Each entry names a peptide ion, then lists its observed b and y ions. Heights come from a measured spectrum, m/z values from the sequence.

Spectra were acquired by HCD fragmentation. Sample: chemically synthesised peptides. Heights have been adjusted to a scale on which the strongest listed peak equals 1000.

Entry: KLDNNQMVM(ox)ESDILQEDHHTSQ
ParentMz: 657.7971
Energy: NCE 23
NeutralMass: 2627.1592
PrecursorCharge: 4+
mz_array: [147.076, 234.108, 242.186, 293.153, 335.156, 357.182, 422.703, 427.175, 471.256, 472.237, 491.205, 545.755, 547.747, 562.574, 585.299, 595.597, 604.289, 609.274, 610.276, 639.277, 653.792, 661.802, 681.963, 705.318, 713.358, 724.301, 769.840, 843.357, 853.344, 892.891, 943.467, 958.412, 981.402, 1090.502, 1094.486]
intensity_array: [160, 60, 30, 80, 30, 290, 130, 30, 40, 90, 40, 50, 30, 100, 70, 160, 90, 30, 20, 90, 210, 130, 30, 430, 510, 30, 720, 1000, 70, 410, 110, 210, 60, 20, 60]
annotation: ["y1", "y2", "b2", "b5++", "y3", "b6++", "b7++", "y7++", "b4", "b8++", "y8++", "b9++", "y9++", "y14+++", "b5", "y15+++", "y10++", "y5", "b10++", "y16+++", "b11++", "y11++", "y17+++", "y12++", "b6", "y6", "y13++", "y14++", "y7", "y15++", "b8", "y16++", "y8", "b9", "y9"]

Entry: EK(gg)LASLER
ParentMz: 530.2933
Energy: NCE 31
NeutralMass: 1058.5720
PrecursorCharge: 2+
mz_array: [175.119, 304.162, 372.188, 417.246, 465.772, 485.272, 504.278, 575.315, 643.341, 688.399, 756.425]
intensity_array: [110, 60, 70, 110, 50, 60, 440, 690, 20, 1000, 30]
annotation: ["y1", "y2", "b2", "y3", "y7++", "b3", "y4", "y5", "b5", "y6", "b6"]

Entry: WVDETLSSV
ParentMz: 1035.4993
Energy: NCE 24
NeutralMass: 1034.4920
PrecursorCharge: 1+
mz_array: [286.155, 506.282, 530.225, 631.272, 744.356, 831.388, 918.420]
intensity_array: [210, 210, 330, 720, 1000, 810, 590]
annotation: ["b2", "y5", "b4", "b5", "b6", "b7", "b8"]

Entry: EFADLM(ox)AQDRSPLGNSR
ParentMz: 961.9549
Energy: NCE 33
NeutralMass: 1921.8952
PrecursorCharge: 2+
mz_array: [175.119, 262.151, 277.118, 348.155, 376.194, 433.215, 443.746, 463.182, 501.260, 546.299, 565.289, 576.266, 600.808, 643.352, 730.384, 730.867, 886.485, 897.434, 922.398]
intensity_array: [362, 106, 213, 64, 43, 192, 1000, 234, 85, 43, 64, 106, 170, 468, 511, 532, 277, 85, 21]
annotation: ["y1", "y2", "b2", "b3", "y3", "y4", "y8++", "b4", "y9++", "y5", "y10++", "b5", "y11++", "y6", "y7", "y13++", "y8", "y16++", "b8"]

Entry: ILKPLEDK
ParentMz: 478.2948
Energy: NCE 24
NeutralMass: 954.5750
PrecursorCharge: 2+
mz_array: [147.113, 227.175, 262.140, 365.211, 421.753, 601.319, 694.450, 729.414, 842.498]
intensity_array: [83, 333, 250, 458, 250, 1000, 83, 667, 167]
annotation: ["y1", "b2", "y2", "y6++", "y7++", "y5", "b6", "y6", "y7"]

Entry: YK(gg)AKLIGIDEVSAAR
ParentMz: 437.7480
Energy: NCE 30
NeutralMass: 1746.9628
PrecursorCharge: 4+
mz_array: [136.074, 175.119, 202.616, 246.156, 317.193, 404.225, 406.208, 416.258, 444.769, 477.246, 501.311, 503.294, 558.824, 572.322, 605.341, 623.346, 632.336, 718.425, 747.363, 831.509, 888.530, 1001.614, 1116.641, 1245.684]
intensity_array: [90, 130, 60, 150, 220, 1000, 60, 10, 40, 30, 50, 100, 230, 20, 20, 90, 20, 60, 20, 80, 70, 30, 40, 10]
annotation: ["imm(Y)", "y1", "y4++", "y2", "y3", "y4", "b2", "b6++", "b7++", "b3", "b8++", "y5", "b9++", "y11++", "b4", "b10++", "y6", "b5", "y7", "b6", "b7", "b8", "b9", "b10"]